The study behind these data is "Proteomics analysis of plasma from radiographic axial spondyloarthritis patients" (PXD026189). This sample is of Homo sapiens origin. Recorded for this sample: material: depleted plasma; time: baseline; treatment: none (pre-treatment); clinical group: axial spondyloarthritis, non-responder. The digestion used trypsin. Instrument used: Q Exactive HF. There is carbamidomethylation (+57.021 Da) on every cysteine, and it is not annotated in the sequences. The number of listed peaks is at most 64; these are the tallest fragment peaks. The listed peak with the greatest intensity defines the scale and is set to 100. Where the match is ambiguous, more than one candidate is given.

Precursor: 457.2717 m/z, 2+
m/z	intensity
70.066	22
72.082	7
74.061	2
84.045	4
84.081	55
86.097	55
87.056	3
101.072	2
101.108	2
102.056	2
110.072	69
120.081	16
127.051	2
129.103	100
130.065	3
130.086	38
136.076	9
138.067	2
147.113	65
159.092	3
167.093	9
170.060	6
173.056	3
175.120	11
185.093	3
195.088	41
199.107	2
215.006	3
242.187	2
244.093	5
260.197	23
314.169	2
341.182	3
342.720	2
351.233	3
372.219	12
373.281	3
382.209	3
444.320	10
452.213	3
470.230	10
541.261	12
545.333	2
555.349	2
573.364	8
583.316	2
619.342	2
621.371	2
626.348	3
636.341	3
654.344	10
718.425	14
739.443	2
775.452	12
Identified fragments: 147.113 (y1 +K), 260.197 (y2 +L), 373.281 (y3 +L), 444.320 (y4 +A), 573.364 (y5 +E), 351.233 (y6^2+ +K), 341.182 (b3 +[Gln->pyro-Glu]-QTK), 470.230 (b4 +E), 541.261 (b5 +A), 654.344 (b6 +L), 129.103 (y1-18), 130.086 (y1-17), 242.187 (y2-18), 555.349 (y5-18), 342.720 (y6-17^2+), 452.213 (b4-18), 636.341 (b6-18), 84.045 (a1), 185.093 (a2), 626.348 (a6), 314.169 (internal EAL), 74.061 (Imm-T), 84.081 (Imm-K-17), 86.097 (Imm-L/I), 101.072 (Imm-Q), 101.108 (Imm-K), 102.056 (Imm-E)
Top candidate: [Gln->pyro-Glu]-QTKEALLK
Match confidence: 0.99
Modified residues: cyclisation to pyroglutamate on the N-terminus; Chemical formula: C41H72N10O13; Calculated monoisotopic mass: 912.5280 Da; Bond coverage: 6 of 7; From protein: Inter-alpha-trypsin inhibitor heavy chain H1 (ITIH1, P19827); Protein positions: 310-317; Taxon: Homo sapiens; Neutral mass: 912.529 Da; Order taken from the database: Q1-T2